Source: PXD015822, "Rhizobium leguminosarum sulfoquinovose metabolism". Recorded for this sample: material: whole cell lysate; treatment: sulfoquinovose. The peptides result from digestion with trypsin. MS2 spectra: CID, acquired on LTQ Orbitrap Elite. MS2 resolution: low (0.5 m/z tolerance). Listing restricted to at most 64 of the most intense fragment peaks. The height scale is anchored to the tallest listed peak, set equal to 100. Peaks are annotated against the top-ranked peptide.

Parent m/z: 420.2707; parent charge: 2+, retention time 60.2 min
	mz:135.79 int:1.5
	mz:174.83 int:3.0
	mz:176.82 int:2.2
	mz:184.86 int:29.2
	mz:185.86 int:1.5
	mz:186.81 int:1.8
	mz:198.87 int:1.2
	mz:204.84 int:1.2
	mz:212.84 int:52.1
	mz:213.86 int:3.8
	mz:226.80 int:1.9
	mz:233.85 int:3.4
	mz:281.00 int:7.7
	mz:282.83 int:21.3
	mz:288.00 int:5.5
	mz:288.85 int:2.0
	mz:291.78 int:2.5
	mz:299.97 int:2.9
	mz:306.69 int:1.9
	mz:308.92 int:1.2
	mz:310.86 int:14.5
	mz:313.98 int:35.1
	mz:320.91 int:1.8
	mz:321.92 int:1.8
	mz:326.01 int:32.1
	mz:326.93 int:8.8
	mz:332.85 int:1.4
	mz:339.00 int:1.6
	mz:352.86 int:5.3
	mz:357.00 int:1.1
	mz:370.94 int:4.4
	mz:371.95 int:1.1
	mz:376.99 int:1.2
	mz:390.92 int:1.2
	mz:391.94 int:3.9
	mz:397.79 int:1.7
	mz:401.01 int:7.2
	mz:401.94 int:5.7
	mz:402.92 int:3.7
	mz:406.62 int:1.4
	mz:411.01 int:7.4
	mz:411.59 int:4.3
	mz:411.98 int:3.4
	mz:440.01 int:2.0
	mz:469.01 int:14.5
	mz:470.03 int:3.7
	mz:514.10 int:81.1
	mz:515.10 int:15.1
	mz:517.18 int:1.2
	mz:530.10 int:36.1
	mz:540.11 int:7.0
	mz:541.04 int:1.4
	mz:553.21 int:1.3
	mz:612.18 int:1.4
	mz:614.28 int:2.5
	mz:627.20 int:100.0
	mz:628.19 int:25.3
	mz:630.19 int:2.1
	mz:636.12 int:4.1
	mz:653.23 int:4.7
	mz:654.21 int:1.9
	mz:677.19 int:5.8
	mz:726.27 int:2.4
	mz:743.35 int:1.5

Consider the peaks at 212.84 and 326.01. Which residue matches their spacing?
The gap is 113.17, which matches leucine or isoleucine (L/I), residue mass 113.08.

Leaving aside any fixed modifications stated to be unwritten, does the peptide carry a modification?
Nope.

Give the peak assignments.
174.83 [y1 +R]; 288.00 [y2 +L]; 514.10 [y4 +PE]; 627.20 [y5 +L]; 313.98 [y5++]; 726.27 [y6 +V]; 212.84 [b2 +LV]; 326.01 [b3 +L]; 184.86 [a2]; 515.10 [y4 isotope]; 628.19 [y5 isotope]

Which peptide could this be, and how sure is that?
1. LVLPELR [0.85]

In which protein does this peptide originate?
Nitrilotriacetate monooxygenase (A4U53_15560, A0A179BXH6, Rhizobium leguminosarum), residues 410 to 416 (shared; other genes: 18).